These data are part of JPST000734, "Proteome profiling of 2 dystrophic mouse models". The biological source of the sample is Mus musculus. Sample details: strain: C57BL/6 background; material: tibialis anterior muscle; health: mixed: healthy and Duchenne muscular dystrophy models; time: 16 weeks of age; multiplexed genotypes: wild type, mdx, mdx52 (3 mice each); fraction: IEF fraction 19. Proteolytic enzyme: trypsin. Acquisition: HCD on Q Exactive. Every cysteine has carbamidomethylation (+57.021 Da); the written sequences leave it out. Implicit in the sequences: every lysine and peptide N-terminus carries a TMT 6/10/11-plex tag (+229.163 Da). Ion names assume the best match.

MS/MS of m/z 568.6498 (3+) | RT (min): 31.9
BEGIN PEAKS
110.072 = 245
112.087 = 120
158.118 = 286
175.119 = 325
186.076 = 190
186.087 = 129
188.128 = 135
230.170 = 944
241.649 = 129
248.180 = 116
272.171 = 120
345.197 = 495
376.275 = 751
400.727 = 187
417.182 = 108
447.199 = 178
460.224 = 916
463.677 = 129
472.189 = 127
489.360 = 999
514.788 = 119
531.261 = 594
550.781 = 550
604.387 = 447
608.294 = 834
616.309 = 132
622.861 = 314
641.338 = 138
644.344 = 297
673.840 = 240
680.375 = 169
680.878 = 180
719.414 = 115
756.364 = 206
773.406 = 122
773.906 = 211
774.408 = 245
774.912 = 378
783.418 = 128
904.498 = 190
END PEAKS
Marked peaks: y1 +K at 376.28, y2 +L at 489.36, y3 +D at 604.39, y4 +D at 719.41, y6 +GQ at 904.50, y9++ +ALR at 622.86, y10++ +D at 680.38, b1 +D at 345.20, b2 +D at 460.22, b3 +A at 531.26, b4 +L at 644.34, b5++ +R at 400.73, b8++ +GQD at 550.78, b9++ +D at 608.29, b5-NH3 at 783.42, internal GQ at 186.09, imm R-NH3 at 112.09, intact tag at 230.17, y10++ 13C at 680.88
Potential peptides:
  DDALRGQDDLK [confident]
Mods: only the fixed ones
Molecular formula: C66[13C]8H124N18[15N]2O25
Theoretical neutral mass: 1702.9256 Da
Intensity explained: 68%
Cleavages seen: 9 of 10
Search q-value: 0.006
Precursor neutral mass: 1702.928 Da
Order not shown by the fragments: G6-Q7